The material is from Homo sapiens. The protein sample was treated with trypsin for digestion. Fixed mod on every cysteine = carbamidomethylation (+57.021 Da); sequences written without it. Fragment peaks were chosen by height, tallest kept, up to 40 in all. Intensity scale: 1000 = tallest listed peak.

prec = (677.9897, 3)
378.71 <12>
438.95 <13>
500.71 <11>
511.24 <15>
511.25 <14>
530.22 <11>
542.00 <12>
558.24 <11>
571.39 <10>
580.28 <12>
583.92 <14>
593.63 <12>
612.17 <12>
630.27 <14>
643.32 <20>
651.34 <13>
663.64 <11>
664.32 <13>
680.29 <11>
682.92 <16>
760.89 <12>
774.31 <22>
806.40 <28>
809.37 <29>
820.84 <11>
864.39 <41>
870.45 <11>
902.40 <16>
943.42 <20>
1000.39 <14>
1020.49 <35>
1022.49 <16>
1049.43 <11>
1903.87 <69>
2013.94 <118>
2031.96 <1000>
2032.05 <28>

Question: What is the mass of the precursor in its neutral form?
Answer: Neutral mass = 3 × (m/z − 1.00728) = 2030.947 Da.

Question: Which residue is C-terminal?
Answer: K = lysine.

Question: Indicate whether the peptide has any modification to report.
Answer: Yes, report phosphorylation on Y10.

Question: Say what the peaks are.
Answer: 806.40 y7 | 1049.43 y8 +Y[+79.9663] | 809.37 y13²⁺ | 1903.87 y16 +TGQ | 643.32 b6 | 378.71 b7²⁺ +I | 870.45 b8 +N | 664.32 b11²⁺ +LY[+79.9663]T | 864.39 b14²⁺ +DRE | 943.42 b16²⁺ +TG | 630.27 y10-NH3²⁺ | 2031.96 precursor

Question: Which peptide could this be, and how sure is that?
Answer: KTGQPMINLY[+79.9663]TDRETGK
P(correct): 98%
Alternative assignments: none in contention

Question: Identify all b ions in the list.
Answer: b6, b7, b8, b11, b14 and b16.